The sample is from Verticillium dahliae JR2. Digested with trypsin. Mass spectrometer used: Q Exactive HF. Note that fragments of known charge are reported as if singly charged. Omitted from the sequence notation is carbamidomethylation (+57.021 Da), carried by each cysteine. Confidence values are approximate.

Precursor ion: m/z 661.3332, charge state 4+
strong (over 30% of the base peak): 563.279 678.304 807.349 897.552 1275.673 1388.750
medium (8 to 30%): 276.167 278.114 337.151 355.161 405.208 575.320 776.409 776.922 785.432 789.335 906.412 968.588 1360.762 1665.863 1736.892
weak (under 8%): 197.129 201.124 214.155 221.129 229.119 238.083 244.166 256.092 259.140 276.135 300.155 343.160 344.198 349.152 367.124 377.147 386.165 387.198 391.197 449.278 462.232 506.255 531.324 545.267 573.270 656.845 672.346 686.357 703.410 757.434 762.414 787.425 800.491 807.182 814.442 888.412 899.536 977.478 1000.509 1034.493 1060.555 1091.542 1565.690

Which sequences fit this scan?
FKDALKPVFNDLYNAVEDGTETR
Estimated confidence: high
Runners-up: none found

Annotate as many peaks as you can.
197.129: internal-PV
201.124: internal-DL-CO
229.119: internal-DL
259.140: b2-NH3
276.167: b2
278.114: internal-YN
300.155: internal-DAL
343.160: internal-NDL
344.198: internal-PVF
349.152: internal-YNA
377.147: internal-FND
387.198: y3-H2O
391.197: b3
405.208: y3
462.232: b4
506.255: y4
545.267: y5-H2O
563.279: y5
575.320: b5
678.304: y6
686.357: b12-NH3^2
703.410: b6
776.409: b13^2
789.335: y7-H2O
807.349: y7
888.412: y8-H2O
899.536: b8
906.412: y8
1034.493: y18^2
1275.673: b11
1360.762: a12
1388.750: b12
1665.863: b14
1736.892: b15

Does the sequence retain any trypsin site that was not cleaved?
1 (after K2).

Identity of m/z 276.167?
It is b2 at m/z 276.167: the first 2 residues (FK), charge 1+.

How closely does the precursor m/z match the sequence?
+0.5 ppm, based on a calculated m/z of 661.3329.